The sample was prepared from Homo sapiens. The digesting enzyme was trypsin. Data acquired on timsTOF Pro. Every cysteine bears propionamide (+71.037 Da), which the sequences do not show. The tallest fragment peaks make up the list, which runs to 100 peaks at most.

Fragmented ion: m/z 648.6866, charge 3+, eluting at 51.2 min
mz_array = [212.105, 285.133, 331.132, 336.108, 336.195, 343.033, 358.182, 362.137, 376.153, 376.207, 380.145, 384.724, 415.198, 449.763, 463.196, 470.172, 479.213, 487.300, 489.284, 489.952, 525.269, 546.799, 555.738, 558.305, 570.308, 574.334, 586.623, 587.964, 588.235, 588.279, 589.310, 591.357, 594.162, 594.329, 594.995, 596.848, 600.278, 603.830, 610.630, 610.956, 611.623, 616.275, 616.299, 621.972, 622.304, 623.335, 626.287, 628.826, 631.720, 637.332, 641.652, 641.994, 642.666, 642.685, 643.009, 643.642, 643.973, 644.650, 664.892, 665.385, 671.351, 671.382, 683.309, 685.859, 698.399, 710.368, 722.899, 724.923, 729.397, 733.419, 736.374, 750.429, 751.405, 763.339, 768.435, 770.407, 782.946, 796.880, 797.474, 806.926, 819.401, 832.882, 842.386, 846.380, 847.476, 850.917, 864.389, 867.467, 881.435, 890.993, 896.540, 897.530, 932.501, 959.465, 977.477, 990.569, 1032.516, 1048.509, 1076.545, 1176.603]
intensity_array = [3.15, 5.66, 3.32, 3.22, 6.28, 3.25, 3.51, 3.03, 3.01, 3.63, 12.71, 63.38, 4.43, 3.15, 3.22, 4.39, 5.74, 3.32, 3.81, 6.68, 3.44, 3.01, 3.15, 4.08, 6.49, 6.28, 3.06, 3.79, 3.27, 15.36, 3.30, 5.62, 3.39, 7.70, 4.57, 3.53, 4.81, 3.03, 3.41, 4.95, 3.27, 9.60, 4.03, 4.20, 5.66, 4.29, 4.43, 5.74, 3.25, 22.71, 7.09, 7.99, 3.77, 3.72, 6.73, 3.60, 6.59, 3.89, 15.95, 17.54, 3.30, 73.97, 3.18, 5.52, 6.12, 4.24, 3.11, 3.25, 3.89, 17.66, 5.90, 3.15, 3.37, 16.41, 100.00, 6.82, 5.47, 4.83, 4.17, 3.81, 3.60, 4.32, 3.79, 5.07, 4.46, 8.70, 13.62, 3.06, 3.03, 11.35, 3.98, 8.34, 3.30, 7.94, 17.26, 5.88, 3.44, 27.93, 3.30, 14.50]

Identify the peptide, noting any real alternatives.
YSEVHFTLAKPPSVVNR
Confidence: 99%

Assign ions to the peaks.
768.44: y7 | 671.38: y6 | 384.72: y7^2 | 1048.51: b9 | 637.33: b11^2 | 733.42: y13^2 | 977.48: b8 | 763.34: b6 | 664.89: y12^2 | 588.28: a5 | 1176.60: b10 | 864.39: b7 | 380.15: b3 | 890.99: y16^2 | 616.28: b5 | 959.47: b8-H2O | 594.33: y16^3 | 770.41: b14-NH3^2 | 643.01: parent-NH3^3 | 336.20: y6^2 | 574.33: y5 | 479.21: b4 | 628.83: b11-NH3^2 | 285.13: int(HF) | 591.36: y11^2 | 685.86: b12^2 | 782.95: y14^2 | 846.38: b7-H2O | 847.48: y15^2 | 896.54: y8 | 642.69: parent-H2O^3 | 376.21: y7-NH3^2 | 751.41: y7-NH3 | 487.30: y4 | 750.43: y7-H2O | 362.14: b3-H2O